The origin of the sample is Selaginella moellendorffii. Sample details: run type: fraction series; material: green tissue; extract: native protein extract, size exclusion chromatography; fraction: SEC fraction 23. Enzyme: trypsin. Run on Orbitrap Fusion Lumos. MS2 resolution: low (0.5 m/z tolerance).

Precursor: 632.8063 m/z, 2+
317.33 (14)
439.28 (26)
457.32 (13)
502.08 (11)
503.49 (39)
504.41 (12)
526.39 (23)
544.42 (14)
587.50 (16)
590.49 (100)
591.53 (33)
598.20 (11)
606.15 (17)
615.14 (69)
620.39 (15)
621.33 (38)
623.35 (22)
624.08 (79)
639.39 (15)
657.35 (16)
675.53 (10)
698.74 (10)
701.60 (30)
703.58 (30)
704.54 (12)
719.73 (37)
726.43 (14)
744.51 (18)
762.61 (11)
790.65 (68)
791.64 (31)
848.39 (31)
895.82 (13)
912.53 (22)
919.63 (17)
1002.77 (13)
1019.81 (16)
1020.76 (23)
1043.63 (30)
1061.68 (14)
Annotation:
y3 317.33
b4-18 457.32
y9-18(2+) 502.08
y4 503.49
y4 iso1 504.41
b5-18 544.42
y5 590.49
y5 iso1 591.53
prec-18(2+) 624.08
b6-18 657.35
b6 675.53
y6 703.58
y6 iso1 704.54
b7-18 744.51
b7 762.61
y7 790.65
y7 iso1 791.64
y8 919.63
y9 1020.76
b9-18 1043.63
b9 1061.68
Candidates:
- EDTESLSWLGK, probability 99%
Theoretical neutral mass: 1263.5983 Da; Precursor mass error: -0.2 ppm; Share of listed intensity explained: 58%; Bond coverage: 8 of 10; Stretches of unproven order: E1-D2, G10-K11